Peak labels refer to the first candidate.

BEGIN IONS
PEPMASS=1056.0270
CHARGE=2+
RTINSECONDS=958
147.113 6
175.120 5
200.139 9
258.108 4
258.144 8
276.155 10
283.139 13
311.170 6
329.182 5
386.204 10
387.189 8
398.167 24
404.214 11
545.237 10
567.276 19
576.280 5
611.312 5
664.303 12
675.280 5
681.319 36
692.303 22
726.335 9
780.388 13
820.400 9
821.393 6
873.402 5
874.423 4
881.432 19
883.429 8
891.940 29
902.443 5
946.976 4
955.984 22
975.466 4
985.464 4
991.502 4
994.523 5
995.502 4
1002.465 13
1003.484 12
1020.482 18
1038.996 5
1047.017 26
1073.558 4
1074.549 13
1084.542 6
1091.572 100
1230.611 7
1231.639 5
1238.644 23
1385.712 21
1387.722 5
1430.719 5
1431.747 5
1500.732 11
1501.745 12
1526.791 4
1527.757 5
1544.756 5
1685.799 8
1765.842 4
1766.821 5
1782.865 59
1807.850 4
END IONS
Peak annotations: y1 +K = 147.113, y2 +E = 276.155, y3 +Q = 404.214, y4 +Y = 567.276, y5 +N = 681.319, y6 +V = 780.388, y7 +T = 881.432, y8 +L = 994.523, y9 +P = 1091.572, y10 +F = 1238.644, y11 +F = 1385.712, y12 +D = 1500.732, y14 +GQ = 1685.799, y15 +P = 1782.865, y15++ = 891.940, y16++ +K = 955.984, y17++ +A = 991.502, b3 +EAK = 329.182, b6 +PGQ = 611.312, b7 +D = 726.335, b8 +F = 873.402, b9 +F = 1020.482, b11 +PL = 1230.611, b13 +TV = 1430.719, b14 +N = 1544.756, y2-H2O = 258.144, y3-H2O = 386.204, y3-NH3 = 387.189, y9-H2O = 1073.558, y9-NH3 = 1074.549, y15-NH3 = 1765.842, y15-NH3++ = 883.429, y16-H2O++ = 946.976, b3-H2O = 311.170, b9-H2O = 1002.465, b14-NH3 = 1527.757, prec-H2O++ = 1047.017, internal AK = 200.139, internal QE = 258.108, internal PGQ = 283.139, internal PGQD = 398.167, internal PGQDF = 545.237, internal PGQDFF = 692.303, y12 isotope = 1501.745
First choice: EAKPGQDFFPLTVNYQEK
How sure: very strong, 99%
PTMs: none; Elemental formula: C97H143N23O30; Monoisotopic mass: 2110.0371 Da; Mass error: +1.1 ppm; Intensity explained: 85%; Bonds covered: 16 of 17; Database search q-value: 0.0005; Precursor neutral mass: 2110.039 Da; Order taken from the database: G5-Q6

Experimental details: The sample: organism: unclassified Chromatiaceae bacterium; strain: isolate SS13; material: cells. Protein cleavage by trypsin. The instrument in this experiment was Q Exactive HF.